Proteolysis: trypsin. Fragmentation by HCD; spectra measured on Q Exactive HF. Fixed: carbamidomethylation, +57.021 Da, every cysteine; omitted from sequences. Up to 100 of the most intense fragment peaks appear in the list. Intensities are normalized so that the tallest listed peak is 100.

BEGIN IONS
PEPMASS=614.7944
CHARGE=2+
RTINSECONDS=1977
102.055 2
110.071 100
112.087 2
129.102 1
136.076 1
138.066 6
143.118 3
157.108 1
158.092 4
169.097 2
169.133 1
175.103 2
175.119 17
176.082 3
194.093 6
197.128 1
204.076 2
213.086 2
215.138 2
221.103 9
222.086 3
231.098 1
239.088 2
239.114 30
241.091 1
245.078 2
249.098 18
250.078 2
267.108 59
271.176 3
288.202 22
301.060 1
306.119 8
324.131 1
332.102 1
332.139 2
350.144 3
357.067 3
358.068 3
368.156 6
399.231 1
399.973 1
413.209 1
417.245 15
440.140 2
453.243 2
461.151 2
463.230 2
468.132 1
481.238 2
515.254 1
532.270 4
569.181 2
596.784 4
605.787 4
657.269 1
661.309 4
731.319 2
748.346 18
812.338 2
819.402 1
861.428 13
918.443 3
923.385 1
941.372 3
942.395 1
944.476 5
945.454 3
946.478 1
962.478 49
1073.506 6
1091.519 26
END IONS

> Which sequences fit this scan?
  HETISEDELR	0.99

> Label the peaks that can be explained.
y1 (175.12), y2 (288.20), y3 (417.25), y4 (532.27), y5 (661.31), y6 (748.35), y7 (861.43), y8 (962.48), y9 (1091.52), b2 (267.11), b3 (368.16), b4 (481.24), b7 (812.34), y1-H2O (157.11), y1-NH3 (158.09), y2-NH3 (271.18), y3-H2O (399.23), y6-NH3 (731.32), y8-NH3 (945.45), y9-H2O (1073.51), b2-H2O (249.10), b3-H2O (350.14), b4-H2O (463.23), a2 (239.11), a4 (453.24), precursor-H2O(2+) (605.79), TI-H2O internal (197.13), ET-H2O internal (213.09), TI internal (215.14), ET internal (231.10), ED internal (245.08), SEDE internal (461.15), immonium E (102.06), immonium H (110.07), immonium R-NH3 (112.09)

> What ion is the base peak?
Peak at m/z 110.071, assigned immonium H: the immonium ion of histidine.

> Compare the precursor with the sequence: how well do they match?
The theoretical value, m/z 614.7938, yields a relative error of +0.9 ppm.

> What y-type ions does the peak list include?
y1, y2, y3, y4, y5, y6, y7, y8 and y9.

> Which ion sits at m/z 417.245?
The signal at m/z 417.245 corresponds to y3, namely the last 3 residues (ELR), charge 1+.